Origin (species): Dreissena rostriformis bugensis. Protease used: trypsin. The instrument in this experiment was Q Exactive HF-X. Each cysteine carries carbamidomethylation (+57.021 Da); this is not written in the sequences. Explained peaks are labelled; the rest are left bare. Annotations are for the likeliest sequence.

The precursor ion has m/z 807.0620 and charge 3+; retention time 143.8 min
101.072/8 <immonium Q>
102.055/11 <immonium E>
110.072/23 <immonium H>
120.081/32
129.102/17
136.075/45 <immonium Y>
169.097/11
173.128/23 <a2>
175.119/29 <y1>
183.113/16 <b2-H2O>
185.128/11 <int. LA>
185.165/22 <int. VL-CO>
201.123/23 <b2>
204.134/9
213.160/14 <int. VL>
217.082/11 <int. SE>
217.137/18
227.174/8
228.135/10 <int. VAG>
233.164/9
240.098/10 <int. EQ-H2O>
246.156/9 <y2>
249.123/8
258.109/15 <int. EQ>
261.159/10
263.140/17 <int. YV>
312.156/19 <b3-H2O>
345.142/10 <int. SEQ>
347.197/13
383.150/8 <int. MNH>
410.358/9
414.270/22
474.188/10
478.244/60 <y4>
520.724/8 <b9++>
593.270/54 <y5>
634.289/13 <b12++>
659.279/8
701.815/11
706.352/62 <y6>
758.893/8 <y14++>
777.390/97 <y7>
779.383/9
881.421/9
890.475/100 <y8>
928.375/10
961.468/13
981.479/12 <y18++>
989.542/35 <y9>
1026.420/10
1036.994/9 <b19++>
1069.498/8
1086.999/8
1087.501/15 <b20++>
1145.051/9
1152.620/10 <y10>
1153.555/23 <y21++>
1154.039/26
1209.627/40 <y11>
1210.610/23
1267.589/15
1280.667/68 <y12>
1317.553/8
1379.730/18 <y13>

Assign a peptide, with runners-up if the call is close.
* ISEQEAMNHVAGYVLALDMTAR	0.99